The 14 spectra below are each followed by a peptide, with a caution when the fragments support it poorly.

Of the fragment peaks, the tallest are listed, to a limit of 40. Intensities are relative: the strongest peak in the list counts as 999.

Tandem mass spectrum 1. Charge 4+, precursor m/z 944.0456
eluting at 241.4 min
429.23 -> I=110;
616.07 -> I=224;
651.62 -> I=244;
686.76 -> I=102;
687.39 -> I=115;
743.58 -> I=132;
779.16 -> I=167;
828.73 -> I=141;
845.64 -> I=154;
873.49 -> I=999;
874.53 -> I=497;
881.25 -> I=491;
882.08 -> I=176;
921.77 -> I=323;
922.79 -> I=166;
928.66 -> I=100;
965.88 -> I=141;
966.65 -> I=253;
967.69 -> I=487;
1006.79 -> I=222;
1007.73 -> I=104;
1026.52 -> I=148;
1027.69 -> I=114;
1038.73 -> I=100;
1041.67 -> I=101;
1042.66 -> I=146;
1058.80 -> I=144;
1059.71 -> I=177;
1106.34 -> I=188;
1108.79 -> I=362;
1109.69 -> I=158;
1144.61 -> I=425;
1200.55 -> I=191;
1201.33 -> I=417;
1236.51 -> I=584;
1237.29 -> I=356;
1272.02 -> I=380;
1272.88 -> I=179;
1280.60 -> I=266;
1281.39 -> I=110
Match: (tmt)-FFNHLSAVSESIQALGWVALAAK(tmt)PGPFVK(tmt) picked at isotope +1, probability 75%; else (tmt)-FFN(deam)HLSAVSESIQALGWVALAAK(tmt)PGPFVK(tmt), probability 15%; else none of these, probability 10%
The extra dalton could be deamidation or an isotope peak.
Neutral mass: 3772.153 Da (M+1 peak)
Labelled peaks for the leading candidate: y7 2+ 616.07; y8 2+ 651.62; y10 2+ 743.58; y11 2+ 779.16; y12 2+ 828.73; b13 2+ 845.64; y6 873.49; y6 13C 874.53; b14 2+ 881.25; y13 2+ 921.77; b15-H2O 2+ 928.66; b16 2+ 965.88; b23 3+ 967.69; y15 2+ 1006.79; y17 2+ 1106.34; b18 2+ 1108.79; b20 2+ 1200.55; b21 2+ 1236.51; b22 2+ 1272.02

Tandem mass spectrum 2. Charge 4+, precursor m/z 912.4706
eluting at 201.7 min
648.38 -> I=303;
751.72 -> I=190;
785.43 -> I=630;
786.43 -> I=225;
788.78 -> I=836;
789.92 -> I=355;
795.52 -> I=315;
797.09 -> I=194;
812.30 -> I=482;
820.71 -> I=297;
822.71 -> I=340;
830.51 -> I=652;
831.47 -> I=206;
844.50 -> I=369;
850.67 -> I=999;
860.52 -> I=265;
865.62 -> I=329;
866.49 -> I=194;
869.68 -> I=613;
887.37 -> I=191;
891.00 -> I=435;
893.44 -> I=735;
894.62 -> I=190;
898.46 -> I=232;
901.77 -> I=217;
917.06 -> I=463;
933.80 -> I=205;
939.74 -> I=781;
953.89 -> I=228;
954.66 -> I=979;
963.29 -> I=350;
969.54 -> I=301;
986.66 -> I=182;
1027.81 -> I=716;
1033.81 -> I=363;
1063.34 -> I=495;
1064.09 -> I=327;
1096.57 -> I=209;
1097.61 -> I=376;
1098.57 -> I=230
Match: (tmt)-FGLGPEPPRQPSFPGLFHGDADGAALPDDVALR picked at isotope +1, probability 98%
Neutral mass: 3645.853 Da (M+1 peak)
Labelled peaks: y7 785.43; y7 13C 786.43; y16 2+ 797.09; b13 2+ 820.71; b6 830.51; b6 13C 831.47; y8 898.46; y27 3+ 939.74; b16 2+ 953.89; y9 969.54; b17 2+ 1027.81; b18 2+ or b30 3+ 1096.57; y11 1097.61; y11 13C 1098.57

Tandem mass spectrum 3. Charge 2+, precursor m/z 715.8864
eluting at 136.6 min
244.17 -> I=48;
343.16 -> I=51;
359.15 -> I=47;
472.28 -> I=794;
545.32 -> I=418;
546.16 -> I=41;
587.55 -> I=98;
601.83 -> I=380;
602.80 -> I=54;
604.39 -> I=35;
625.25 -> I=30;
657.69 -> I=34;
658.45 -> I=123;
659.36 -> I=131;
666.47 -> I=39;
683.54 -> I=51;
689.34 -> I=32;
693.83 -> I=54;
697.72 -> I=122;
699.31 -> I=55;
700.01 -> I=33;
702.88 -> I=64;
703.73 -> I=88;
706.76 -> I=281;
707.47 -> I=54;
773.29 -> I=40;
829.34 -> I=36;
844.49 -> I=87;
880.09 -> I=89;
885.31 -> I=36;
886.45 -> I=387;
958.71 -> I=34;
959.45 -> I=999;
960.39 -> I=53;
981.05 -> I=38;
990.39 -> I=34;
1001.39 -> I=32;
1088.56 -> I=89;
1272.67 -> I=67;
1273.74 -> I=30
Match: (tmt)-LSDIGEDSRPL, probability 99%
Neutral mass: 1429.758 Da
Labelled peaks: b1 343.16; y4 472.28; b3 545.32; b3 13C 546.16; b9 2+ 601.83; b4 658.45; y6-NH3 699.31; precursor-H2O 2+ 706.76; y7 773.29; b6 844.49; y8 886.45; b7 959.45; b7 13C 960.39; y9 1001.39; y10 1088.56

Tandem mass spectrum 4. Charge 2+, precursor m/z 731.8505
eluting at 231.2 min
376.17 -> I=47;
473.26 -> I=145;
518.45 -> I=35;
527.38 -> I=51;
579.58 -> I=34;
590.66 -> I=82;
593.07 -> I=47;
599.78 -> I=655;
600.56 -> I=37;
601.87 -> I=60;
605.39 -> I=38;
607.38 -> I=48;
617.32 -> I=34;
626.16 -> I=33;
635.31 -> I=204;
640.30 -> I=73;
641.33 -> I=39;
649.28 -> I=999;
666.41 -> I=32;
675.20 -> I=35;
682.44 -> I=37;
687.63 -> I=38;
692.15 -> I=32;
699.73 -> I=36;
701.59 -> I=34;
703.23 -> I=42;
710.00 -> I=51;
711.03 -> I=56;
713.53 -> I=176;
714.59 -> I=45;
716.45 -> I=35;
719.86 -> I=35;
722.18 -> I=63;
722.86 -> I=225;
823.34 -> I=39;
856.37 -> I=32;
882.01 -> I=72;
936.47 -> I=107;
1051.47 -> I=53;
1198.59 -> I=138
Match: (tmt)-YDVDTLDM(ox)VF, probability 99%
Neutral mass: 1461.686 Da
Labelled peaks: y4 527.38; b3 607.38; y5 640.30; y5 13C 641.33; b4 722.18; precursor-H2O 2+ 722.86; b5 823.34; y7 856.37; b6 936.47; b7 1051.47; b8 1198.59

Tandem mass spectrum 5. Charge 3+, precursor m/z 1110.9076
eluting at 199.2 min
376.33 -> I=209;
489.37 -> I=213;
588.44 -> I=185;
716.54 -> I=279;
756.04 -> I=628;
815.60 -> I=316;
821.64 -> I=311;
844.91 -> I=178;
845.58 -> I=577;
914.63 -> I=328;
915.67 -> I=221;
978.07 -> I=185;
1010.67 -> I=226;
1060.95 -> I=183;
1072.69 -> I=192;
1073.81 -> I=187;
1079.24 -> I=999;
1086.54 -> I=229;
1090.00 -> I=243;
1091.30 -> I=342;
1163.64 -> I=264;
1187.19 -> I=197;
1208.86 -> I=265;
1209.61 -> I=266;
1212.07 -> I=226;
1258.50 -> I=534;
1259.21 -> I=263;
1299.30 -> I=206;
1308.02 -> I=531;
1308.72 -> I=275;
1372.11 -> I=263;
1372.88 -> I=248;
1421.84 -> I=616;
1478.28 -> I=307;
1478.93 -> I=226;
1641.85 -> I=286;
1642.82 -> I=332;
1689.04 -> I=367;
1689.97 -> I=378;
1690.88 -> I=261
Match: (tmt)-GHDSTLGLSLN(deam)EGMPSESDC(cam)VVVQVLK(tmt), probability 45%; else (tmt)-GHDSTLGLSLNEGMPSESDC(cam)VVVQVLK(tmt) picked at isotope +1, probability 40%
The extra dalton could be deamidation or an isotope peak.
Neutral mass: 3329.701 Da
Labelled peaks for the leading candidate: y1 376.33; y2 489.37; y3 588.44; y4 716.54; y5 815.60; b14 2+ 821.64; y13 2+ 844.91; y6 914.63; y6 13C 915.67; b8 1010.67; y17 2+ 1060.95; b19 2+ 1079.24; y20-H2O 2+ or b21 2+ 1208.86; b22 2+ 1258.50; b23-H2O 2+ 1299.30; b23 2+ 1308.02; b24 2+ 1372.11; b25 2+ 1421.84; b26 2+ 1478.28; b14 1642.82; y13 1689.04; y13 13C 1689.97

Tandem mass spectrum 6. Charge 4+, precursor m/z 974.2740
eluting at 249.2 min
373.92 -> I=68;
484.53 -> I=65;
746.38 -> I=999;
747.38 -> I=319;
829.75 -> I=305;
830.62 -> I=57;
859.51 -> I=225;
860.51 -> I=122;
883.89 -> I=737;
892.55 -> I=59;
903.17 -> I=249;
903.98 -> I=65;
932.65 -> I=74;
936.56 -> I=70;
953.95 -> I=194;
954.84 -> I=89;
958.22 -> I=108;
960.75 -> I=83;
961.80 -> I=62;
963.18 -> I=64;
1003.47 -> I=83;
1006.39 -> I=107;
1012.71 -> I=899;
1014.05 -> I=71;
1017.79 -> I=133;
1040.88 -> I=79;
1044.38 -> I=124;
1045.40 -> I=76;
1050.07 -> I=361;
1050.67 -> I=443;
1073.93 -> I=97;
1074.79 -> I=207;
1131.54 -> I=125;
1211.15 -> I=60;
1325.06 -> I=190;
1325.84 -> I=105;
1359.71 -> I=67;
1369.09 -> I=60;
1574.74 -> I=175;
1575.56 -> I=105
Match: (tmt)-SPGVLAGRPFFDAIFTQLNC(cam)QVSWLLPEGSK(tmt) picked at isotope +1, probability 80%; else (tmt)-SPGVLAGRPFFDAIFTQLN(deam)C(cam)QVSWLLPEGSK(tmt), probability 5%; else none of these, probability 15%
The extra dalton could be deamidation or an isotope peak.
Neutral mass: 3893.067 Da (M+1 peak)
Labelled peaks for the leading candidate: y5 2+ 373.92; b8 2+ 484.53; y5 746.38; y5 13C 747.38; b14 2+ 829.75; y6 859.51; y6 13C 860.51; b15 2+ 903.17; b16 2+ 953.95; b17 2+ 1017.79; b18 2+ 1073.93; b19 2+ 1131.54; b22 2+ 1325.06; b26 2+ 1574.74

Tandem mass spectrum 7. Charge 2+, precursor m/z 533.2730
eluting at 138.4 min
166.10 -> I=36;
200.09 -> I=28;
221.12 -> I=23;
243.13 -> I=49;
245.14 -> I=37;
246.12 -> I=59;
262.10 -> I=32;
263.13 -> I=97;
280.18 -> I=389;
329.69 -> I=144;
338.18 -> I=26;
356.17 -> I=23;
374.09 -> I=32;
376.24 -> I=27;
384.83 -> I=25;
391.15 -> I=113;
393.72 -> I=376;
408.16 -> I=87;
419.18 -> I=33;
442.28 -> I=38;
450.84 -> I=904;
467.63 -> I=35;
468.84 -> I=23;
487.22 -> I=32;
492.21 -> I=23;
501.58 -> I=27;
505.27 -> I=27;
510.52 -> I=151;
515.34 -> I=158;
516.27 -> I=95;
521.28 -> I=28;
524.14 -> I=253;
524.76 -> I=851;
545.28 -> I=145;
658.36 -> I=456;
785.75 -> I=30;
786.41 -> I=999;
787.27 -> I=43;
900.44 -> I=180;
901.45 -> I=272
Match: (tmt)-EADIQNF, probability 98%
Neutral mass: 1064.531 Da
Labelled peaks: y1 166.10; y2-H2O 262.10; y2-NH3 263.13; y2 280.18; y3-NH3 391.15; y3 408.16; y4 521.28; precursor-H2O 2+ 524.76; b3 545.28; b4 658.36; b5 786.41; b5 13C 787.27; b6 900.44

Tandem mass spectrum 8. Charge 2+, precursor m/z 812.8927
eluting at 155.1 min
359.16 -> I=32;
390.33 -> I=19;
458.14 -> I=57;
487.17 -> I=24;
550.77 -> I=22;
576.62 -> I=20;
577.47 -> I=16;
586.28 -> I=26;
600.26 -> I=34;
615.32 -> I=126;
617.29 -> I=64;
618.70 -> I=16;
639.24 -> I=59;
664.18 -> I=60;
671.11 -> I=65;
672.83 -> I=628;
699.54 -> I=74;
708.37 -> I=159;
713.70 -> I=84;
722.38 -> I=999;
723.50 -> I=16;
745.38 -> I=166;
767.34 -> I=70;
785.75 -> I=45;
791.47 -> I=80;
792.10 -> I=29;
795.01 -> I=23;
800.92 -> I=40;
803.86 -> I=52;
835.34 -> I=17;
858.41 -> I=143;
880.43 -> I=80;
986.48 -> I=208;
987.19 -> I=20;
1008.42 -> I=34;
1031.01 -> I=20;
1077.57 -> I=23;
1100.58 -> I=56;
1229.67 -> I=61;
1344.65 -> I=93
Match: (tmt)-C(cam)GGLQLQNEDVY, probability 99%
Neutral mass: 1623.771 Da
Labelled peaks: b3-NH3 487.17; b4-NH3 600.26; b4 617.29; y5 639.24; b5 745.38; y6 767.34; precursor-H2O 2+ 803.86; b6 858.41; y7 880.43; b7 986.48; y8 1008.42; b8 1100.58; b9 1229.67; b10 1344.65

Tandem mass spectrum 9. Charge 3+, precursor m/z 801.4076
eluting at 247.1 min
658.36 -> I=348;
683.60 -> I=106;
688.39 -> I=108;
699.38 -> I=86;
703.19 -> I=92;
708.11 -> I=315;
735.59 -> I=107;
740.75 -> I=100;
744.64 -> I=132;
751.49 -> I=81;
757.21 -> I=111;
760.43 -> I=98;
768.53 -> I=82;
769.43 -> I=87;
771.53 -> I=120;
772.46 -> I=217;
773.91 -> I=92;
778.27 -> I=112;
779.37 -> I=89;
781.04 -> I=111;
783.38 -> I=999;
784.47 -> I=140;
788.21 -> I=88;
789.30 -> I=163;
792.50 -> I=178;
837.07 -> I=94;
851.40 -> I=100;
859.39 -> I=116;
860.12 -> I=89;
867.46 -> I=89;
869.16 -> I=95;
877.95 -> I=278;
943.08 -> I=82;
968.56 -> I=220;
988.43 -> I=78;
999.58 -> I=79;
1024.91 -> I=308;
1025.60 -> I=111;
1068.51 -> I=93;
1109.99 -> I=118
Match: (tmt)-SGLGQVIDANMVEGTAYLSTF, probability 60%; else none of these, probability 40%
Neutral mass: 2401.201 Da
Labelled peaks: b11 2+ 658.36; b12 2+ 708.11; b6 771.53; b13 2+ 772.46; b15 2+ 851.40; y8 859.39; b17 2+ 968.56; y9 988.43; b8 999.58; b18 2+ 1024.91; b19 2+ 1068.51

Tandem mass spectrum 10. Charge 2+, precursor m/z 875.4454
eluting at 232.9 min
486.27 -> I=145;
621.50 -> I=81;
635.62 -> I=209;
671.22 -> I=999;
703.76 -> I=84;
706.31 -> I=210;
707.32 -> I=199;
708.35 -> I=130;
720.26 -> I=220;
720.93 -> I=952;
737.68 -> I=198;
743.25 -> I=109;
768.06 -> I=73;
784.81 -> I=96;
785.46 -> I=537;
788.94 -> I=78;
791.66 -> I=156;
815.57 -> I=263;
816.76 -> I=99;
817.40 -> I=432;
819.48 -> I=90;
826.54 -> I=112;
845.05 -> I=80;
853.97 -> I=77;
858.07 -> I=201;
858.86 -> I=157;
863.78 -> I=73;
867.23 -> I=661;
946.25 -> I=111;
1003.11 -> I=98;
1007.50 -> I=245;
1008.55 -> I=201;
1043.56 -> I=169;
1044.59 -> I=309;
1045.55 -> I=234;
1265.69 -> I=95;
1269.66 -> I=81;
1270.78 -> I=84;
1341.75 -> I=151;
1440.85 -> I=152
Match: (tmt)-QQPPDLVDFAVEY, probability 70%; else none of these, probability 30%
Neutral mass: 1748.876 Da
Labelled peaks: b2 486.27; y6 743.25; b7 1007.50; b7 13C 1008.55; b9 1269.66

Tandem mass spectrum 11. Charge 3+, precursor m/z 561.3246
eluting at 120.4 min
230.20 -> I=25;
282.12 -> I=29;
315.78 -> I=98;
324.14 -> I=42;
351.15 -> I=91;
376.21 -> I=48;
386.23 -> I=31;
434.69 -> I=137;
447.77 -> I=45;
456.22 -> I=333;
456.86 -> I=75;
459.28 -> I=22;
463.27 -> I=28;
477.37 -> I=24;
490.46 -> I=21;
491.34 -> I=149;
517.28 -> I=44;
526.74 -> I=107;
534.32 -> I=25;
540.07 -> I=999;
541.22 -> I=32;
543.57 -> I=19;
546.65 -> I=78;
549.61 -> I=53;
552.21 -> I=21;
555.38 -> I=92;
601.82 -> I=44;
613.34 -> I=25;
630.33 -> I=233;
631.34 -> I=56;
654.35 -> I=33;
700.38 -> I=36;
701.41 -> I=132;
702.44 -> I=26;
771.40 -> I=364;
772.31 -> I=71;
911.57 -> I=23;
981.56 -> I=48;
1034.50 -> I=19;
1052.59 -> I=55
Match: (tmt)-LDQGGAPLAGT(-h2o)NK(tmt), probability 90%
Neutral mass: 1680.952 Da
Labelled peaks: y4 2+ 315.78; y5 2+ or b5 2+ 351.15; y1 376.21; b6 2+ 386.23; b7 2+ 434.69; y7 2+ 456.22; y2 490.46; b8 2+ 491.34; b9 2+ 526.74; y10-H2O 2+ 540.07; y4 630.33; y4 13C 631.34; b5 700.38; y5 701.41; y5 13C 702.44; b6 771.40; b6 13C 772.31; y7 911.57; b8 981.56; b9-H2O 1034.50; b9 1052.59

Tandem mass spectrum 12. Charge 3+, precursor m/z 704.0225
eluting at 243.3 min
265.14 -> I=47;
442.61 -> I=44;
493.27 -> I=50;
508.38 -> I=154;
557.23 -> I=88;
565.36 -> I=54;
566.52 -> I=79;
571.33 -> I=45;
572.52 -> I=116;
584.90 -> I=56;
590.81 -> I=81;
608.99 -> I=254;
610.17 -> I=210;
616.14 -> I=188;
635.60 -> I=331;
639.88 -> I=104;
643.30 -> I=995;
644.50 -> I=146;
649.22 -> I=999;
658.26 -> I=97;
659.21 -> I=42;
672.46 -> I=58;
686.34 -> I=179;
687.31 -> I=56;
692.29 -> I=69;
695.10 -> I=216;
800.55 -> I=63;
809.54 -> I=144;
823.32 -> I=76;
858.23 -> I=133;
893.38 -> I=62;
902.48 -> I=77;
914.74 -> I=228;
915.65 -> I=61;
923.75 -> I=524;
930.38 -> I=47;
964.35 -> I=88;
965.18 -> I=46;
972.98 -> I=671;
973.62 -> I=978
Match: (tmt)-DIITTELNSATDNPMVF, probability 90%
Neutral mass: 2109.046 Da
Labelled peaks: y2 265.14; y4 493.27; b7 2+ 508.38; b8 2+ 565.36; b3 571.33; b9 2+ 608.99; b10-H2O 2+ 635.60; b4 672.46; b11 2+ 695.10; b13-H2O 2+ 800.55; b13 2+ 809.54; y7 823.32; b14 2+ 858.23; b6 902.48; b15-H2O 2+ 914.74; b15 2+ 923.75; b16 2+ 972.98

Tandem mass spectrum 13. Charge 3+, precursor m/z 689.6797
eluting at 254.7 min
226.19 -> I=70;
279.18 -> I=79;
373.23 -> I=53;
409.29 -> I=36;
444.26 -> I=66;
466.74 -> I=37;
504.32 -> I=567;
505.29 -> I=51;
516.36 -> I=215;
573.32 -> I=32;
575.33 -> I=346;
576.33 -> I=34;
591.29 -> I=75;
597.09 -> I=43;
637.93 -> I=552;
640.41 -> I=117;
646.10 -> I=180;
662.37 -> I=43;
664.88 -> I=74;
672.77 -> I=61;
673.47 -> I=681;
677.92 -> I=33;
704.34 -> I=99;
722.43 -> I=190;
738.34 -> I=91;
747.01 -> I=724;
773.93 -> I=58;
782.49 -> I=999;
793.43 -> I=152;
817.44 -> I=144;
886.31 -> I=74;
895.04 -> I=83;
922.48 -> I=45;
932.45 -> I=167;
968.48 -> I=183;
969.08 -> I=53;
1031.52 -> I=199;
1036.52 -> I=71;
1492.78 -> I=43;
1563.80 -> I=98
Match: (tmt)-DMDLIDVNEAFAPQFL, probability 99%
Neutral mass: 2066.017 Da
Labelled peaks: y2 279.18; b5 2+ 409.29; b6 2+ 466.74; y4 504.32; y4 13C 505.29; b7 2+ 516.36; y5 575.33; y5 13C 576.33; b3 591.29; b9 2+ 637.93; b10 2+ 673.47; b4 704.34; y6 722.43; b11-H2O 2+ or b11-NH3 2+ 738.34; b11 2+ 747.01; b12 2+ 782.49; y7 793.43; b5 817.44; b14 2+ 895.04; y8 922.48; b6 932.45; b15 2+ 968.48; b7 1031.52; y9 1036.52; b11 1492.78; b12 1563.80

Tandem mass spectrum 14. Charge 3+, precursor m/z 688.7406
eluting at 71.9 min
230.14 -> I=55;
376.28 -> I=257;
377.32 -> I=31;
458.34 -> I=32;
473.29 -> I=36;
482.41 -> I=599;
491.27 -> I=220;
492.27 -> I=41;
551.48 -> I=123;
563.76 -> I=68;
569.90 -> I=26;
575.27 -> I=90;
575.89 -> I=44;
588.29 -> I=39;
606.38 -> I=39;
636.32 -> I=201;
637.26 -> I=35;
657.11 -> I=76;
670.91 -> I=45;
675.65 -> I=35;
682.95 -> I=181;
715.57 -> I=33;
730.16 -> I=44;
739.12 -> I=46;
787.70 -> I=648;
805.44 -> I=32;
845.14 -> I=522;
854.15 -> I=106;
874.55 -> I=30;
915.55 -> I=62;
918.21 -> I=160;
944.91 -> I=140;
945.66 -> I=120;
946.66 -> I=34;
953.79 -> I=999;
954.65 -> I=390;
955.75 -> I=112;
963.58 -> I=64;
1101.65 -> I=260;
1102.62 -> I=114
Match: (tmt)-QK(tmt)AEADK(tmt)N(deam)DK(tmt), probability 99%
Neutral mass: 2063.200 Da
Labelled peaks: y1 376.28; y1 13C 377.32; b4 2+ 458.34; y2-H2O 473.29; y4 2+ 482.41; y2 491.27; y2 13C 492.27; b6 2+ 551.48; y6 2+ 575.27; y3-H2O 588.29; y3 606.38; y8 2+ 675.65; precursor-H2O 3+ 682.95; b2 715.57; b7 2+ 730.16; b8 2+ 787.70; b9 2+ 845.14; y9 2+ 854.15; b4 915.55; y4 963.58; b6 1101.65; b6 13C 1102.62

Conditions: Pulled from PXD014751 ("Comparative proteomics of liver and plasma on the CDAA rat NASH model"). Species: Rattus norvegicus. The sample: strain: Han Wistar (RjHan:WI); time: 12 weeks on diet; diet: CDAA and CSAA animals mixed in one TMT plex. The proteins underwent trypsin digestion. Which instrument and fragmentation? Orbitrap Fusion Lumos and CID. Fragment masses are of low resolution, good to about 0.5 m/z.